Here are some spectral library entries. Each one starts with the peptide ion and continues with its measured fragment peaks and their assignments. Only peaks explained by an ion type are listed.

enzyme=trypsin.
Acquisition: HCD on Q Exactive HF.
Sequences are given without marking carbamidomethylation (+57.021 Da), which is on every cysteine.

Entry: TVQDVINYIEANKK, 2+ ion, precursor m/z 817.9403
- 101.0716: 3950 Imm-Q
- 129.1022: 2122 y1-H2O
- 136.0761: 1214 Imm-Y
- 173.1288: 10000 a2
- 201.1237: 4097 b2
- 244.0917: 6162 internal QD
- 329.1820: 1007 b3
- 343.1605: 3115 internal VQD
- 444.2065: 3306 b4
- 460.2860: 1151 y4
- 589.3301: 1742 y5
- 702.4153: 1619 y6
- 709.3771: 1143 y12-NH3++
- 979.5154: 4102 y8
- 1092.5988: 5293 y9
- 1191.6603: 1989 y10
- 1306.6892: 1975 y11
Assignment confidence: secure

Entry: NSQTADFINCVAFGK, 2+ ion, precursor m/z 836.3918
- 101.0711: 5439 Imm-Q
- 120.0809: 10000 Imm-F
- 129.1029: 1225 y1-H2O
- 147.1129: 1519 y1
- 174.0877: 1920 a2
- 177.1023: 1915 internal FG-CO
- 202.0825: 1772 b2
- 204.1345: 6011 y2
- 205.0972: 1250 internal FG
- 216.0971: 1643 internal SQ
- 230.1124: 1562 internal QT
- 312.1284: 1716 b3-H2O
- 330.1421: 3511 b3
- 331.1394: 1282 internal CVA
- 351.2017: 2371 y3
- 388.1626: 1210 internal INC
- 422.2390: 4709 y4
- 445.1837: 1564 internal NCVA
- 521.3096: 1030 y5
- 681.3352: 1801 y6
- 795.3765: 3320 y7
- 908.4512: 1586 y8
- 1055.5229: 2959 y9
- 1170.5494: 2961 y10
- 1241.5780: 2389 y11
- 1342.6205: 2759 y12
Assignment confidence: secure

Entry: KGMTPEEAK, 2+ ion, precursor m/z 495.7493
- 102.0550: 1880 Imm-E
- 129.1025: 10000 y1-H2O
- 130.0864: 3489 y1-NH3
- 147.1129: 7388 y1
- 169.0967: 1117 b2-NH3
- 200.1395: 697 y2-H2O
- 201.1232: 1107 y2-NH3
- 218.1499: 1674 y2
- 573.2886: 1559 y5
- 674.3334: 818 y6
Assignment confidence: secure